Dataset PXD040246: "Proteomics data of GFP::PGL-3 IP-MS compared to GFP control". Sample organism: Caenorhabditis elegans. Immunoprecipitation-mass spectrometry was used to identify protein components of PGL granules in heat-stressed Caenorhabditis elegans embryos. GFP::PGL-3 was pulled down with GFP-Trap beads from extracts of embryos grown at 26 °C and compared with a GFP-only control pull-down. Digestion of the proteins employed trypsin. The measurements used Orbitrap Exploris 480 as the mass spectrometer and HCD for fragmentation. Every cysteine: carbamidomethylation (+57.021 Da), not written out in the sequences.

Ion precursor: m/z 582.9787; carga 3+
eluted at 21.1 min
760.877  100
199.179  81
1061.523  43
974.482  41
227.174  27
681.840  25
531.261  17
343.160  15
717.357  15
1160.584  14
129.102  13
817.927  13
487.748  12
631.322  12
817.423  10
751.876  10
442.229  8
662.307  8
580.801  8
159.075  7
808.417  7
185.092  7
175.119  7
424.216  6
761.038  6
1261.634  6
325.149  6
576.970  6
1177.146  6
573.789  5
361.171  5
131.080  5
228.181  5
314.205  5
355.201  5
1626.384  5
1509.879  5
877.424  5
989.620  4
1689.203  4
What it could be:
- LLSATTVSPSKQETER | 99%
Elemental formula: C73H127N21O28 | Calculated mass: 1745.9159 Da | Precursor mass error: -1.0 ppm | Matched intensity: 84% | Bond coverage: 11 of 15 | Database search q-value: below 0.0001 | Protein match: Dolichyl-diphosphooligosaccharide--protein glycosyltransferase subunit 1 (ribo-1, Q9GZH4) | Precursor neutral mass: 1745.914 Da
Explained peaks: {"y1": 175.119, "y5": 662.307, "y7": 877.424, "y8": 974.482, "y8++": 487.748, "y9": 1061.523, "y9++": 531.261, "y10": 1160.584, "y10++": 580.801, "y11": 1261.634, "y11++": 631.322, "y12++": 681.840, "y13++": 717.357, "y14++": 760.877, "y15++": 817.423, "b2": 227.174, "b3": 314.205, "y14-H2O++": 751.876, "y15-H2O++": 808.417, "a2": 199.179, "parent-H2O+++": 576.970, "internal SA-CO": 131.080, "internal SA": 159.075, "internal SP": 185.092, "internal SATT": 361.171, "y15++ iso1": 817.927}